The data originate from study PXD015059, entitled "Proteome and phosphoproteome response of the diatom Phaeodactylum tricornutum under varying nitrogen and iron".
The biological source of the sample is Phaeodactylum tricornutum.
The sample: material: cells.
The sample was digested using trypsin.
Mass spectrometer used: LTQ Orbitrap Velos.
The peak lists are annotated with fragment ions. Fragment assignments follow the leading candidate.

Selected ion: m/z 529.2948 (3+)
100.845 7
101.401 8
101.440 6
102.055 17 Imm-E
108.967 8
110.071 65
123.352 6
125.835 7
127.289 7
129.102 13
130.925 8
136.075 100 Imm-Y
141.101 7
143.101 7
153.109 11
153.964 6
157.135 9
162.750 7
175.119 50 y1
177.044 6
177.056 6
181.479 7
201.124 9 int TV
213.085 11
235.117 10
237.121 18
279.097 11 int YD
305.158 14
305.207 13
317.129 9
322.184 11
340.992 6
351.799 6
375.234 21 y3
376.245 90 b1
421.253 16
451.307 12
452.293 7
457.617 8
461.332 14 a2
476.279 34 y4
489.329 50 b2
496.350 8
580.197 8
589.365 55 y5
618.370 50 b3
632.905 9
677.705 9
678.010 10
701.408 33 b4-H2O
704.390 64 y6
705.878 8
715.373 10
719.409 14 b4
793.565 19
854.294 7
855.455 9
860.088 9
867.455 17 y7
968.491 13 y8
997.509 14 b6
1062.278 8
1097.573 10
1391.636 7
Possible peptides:
#1 [iTRAQ8plex]-ALETYDLTTVR, probability 0.99
Modifications: an iTRAQ 8-plex tag on the N-terminus; Precursor error: -2.5 ppm; Matched intensity: 58%; Bonds covered: 9 of 10; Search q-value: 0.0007; Measured neutral mass: 1584.863 Da; Order not shown by the fragments: T9-V10